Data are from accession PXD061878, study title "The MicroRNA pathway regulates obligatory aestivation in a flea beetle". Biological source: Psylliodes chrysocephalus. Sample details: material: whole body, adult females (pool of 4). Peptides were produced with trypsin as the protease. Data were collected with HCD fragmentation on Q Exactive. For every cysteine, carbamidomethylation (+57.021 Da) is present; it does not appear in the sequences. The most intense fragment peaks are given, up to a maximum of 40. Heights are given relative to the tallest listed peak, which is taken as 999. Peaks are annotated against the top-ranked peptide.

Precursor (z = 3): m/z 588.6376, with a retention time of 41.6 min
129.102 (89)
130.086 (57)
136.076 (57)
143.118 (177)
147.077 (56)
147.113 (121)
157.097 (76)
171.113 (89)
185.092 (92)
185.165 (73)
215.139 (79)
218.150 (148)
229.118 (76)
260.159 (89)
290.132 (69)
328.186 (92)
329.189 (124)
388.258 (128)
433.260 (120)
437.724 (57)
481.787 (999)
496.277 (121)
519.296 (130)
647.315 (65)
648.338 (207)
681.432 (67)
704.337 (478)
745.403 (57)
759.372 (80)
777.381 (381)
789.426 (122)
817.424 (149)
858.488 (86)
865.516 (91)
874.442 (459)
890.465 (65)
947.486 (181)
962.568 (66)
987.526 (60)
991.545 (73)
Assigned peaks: 129.10 is y1-H2O; 130.09 is y1-NH3; 136.08 is immonium Y; 143.12 is int GL-CO; 147.11 is y1; 171.11 is int GL; 218.15 is y2; 388.26 is y4; 437.72 is b8²⁺; 519.30 is y5; 647.32 is b5; 648.34 is y6; 704.34 is b6; 759.37 is y7-H2O; 777.38 is y7; 789.43 is a7; 817.42 is b7; 874.44 is b8; 890.47 is y8; 947.49 is y9; 987.53 is b9
Ranking:
1. RPYTEGLGLEEMGIAK (very strong, 99%)
Monoisotopic mass: 1762.8924 Da; Error: -0.8 ppm; Share of listed intensity explained: 57%; Bonds covered: 10 of 15; Source protein: Dihydrolipoyl dehydrogenase (PSYICH_LOCUS2886, A0A9P0G820); Protein's organism: Psylliodes chrysocephalus; Precursor neutral mass: 1762.891 Da; Stretches of unproven order: R1-E5, G13-I14